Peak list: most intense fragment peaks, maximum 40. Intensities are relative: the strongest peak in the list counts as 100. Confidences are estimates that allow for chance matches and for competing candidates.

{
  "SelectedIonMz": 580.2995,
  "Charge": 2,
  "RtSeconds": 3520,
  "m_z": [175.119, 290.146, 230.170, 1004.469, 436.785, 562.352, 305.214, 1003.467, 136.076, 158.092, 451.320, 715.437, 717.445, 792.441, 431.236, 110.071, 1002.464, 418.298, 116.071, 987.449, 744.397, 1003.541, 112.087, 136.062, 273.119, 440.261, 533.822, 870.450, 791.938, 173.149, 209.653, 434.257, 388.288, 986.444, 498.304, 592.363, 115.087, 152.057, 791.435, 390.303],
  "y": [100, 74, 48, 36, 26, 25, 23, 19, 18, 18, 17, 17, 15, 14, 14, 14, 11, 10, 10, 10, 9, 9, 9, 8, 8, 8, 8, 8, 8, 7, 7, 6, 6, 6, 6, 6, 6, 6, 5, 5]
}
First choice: [+304.2071]-ISSYDDR (very strong, 98%)
Formula: C43[13C]7H79N11[15N]2O18 | Backbone bonds with an ion: 4 of 6 | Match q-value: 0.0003 | Precursor neutral mass: 1158.584 Da | Order taken from the database: Y4-D5
Peak labels: y1 (175.119); y2 (290.146); b1 (418.298); b3 (592.363); b5 (870.450); y1-NH3 (158.092); y2-NH3 (273.119); a1 (390.303); immonium R-NH3 (112.087); immonium Y (136.076); whole tag (305.214)

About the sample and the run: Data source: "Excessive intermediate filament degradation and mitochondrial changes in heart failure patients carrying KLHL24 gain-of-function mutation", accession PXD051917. This one is from Homo sapiens. The digestion used trypsin. Spectra were recorded on Orbitrap Exploris 480 using HCD fragmentation.